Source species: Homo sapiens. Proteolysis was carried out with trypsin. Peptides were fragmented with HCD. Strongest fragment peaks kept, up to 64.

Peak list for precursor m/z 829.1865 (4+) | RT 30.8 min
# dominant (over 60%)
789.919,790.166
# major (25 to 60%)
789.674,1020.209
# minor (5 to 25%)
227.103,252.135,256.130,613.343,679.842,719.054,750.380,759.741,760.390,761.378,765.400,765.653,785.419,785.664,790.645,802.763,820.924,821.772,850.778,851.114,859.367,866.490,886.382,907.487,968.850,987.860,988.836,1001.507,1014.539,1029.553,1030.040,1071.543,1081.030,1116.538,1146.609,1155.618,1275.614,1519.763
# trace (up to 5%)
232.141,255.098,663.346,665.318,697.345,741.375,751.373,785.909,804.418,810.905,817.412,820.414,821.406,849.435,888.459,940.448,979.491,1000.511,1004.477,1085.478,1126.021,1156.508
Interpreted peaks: 1020.209 (y33(3+)) | 851.114 (y27(3+) 13C) | 968.850 (y31(3+)) | 802.763 (y25(3+)) | 987.860 (y32(3+)) | 850.778 (y27(3+)) | 719.054 (y22(3+)) | 765.400 (y33(4+)) | 1029.553 (y21(2+)) | 613.343 (y6) | 907.487 (y29(3+)) | 765.653 (y33(4+) 13C) | 821.772 (y26(3+)) | 252.135 (int(GPP)) | 1146.609 (y24-17(2+)) | 256.130 (b3) | 232.141 (y2)
Interpretation: TGPPGPSGISGPPGPPGPAGKEGLRGPRGDQGPVGR (confidence 0.90)
Mods: none
Formula: C142H229N47O45
Monoisotopic mass: 3312.7076 Da
Mass error: +2.8 ppm
Bonds covered: 11 of 35
From protein: Collagen alpha-2(I) chain (COL1A2, P08123)
Location: 795-830